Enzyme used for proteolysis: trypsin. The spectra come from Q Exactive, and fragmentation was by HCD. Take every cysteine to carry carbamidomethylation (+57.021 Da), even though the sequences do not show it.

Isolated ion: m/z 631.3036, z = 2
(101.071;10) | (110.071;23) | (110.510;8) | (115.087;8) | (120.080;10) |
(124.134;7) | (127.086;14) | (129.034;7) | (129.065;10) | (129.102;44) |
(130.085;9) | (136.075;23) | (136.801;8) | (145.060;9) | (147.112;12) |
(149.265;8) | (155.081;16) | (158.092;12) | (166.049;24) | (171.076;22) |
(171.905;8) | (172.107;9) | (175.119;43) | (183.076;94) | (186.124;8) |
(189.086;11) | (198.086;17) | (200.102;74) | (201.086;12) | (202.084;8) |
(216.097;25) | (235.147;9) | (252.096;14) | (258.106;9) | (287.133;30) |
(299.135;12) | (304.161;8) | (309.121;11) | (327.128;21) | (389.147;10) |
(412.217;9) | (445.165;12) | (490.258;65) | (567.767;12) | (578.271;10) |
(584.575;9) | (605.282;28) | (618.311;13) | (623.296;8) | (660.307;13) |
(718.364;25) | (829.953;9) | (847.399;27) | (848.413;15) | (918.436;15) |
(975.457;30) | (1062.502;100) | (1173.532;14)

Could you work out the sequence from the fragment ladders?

Precursor m/z 631.3036, charge 2+, neutral mass 1260.593 Da.

Series: y; read from: C-terminus; start: water plus a proton (19.018):
y1 175.119: +156.101 = R
y2 304.161: +129.042 = E
y(n) 490.258: +186.097 = a gap (could be W, or S + V, in either order)
y(n) 605.282: +115.024 = D
y(n) 718.364: +113.082 = L/I
y(n) 847.399: +129.035 = E
y(n) 918.436: +71.037 = A
y(n) 975.457: +57.021 = G
y(n) 1062.502: +87.045 = S
Gap from the last y ion to MH+: 199.10 = a gap (could be A + Q, in either order)

From a start of one proton (1.007), the b ions read from the N-terminal end:
b2 200.102: +199.095 = a gap (could be A + Q, in either order)
b3 287.133: +87.031 = S

Sequence with mass gaps: {199.095}SGAELD{186.097}ER. L is written for L/I.

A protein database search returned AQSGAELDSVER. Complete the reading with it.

Gap 199.095 -> AQ (199.096)
Gap 186.097 -> SV (186.100)
Calculated mass 1260.595 Da; observed 1260.593 Da.

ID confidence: near certain, 99%
Fragment ions: 175.119 y1, 304.161 y2, 490.258 y4, 605.282 y5, 718.364 y6, 847.399 y7, 918.436 y8, 975.457 y9, 1062.502 y10, 200.102 b2, 287.133 b3, 158.092 y1-NH3, 1173.532 y11-NH3, 183.076 b2-NH3, 327.128 b4-NH3, 172.107 a2, 129.065 internal GA, 145.060 internal SG, 198.086 internal QS-H2O, 201.086 internal AE, 216.097 internal QS, 258.106 internal GAE, 101.071 imm Q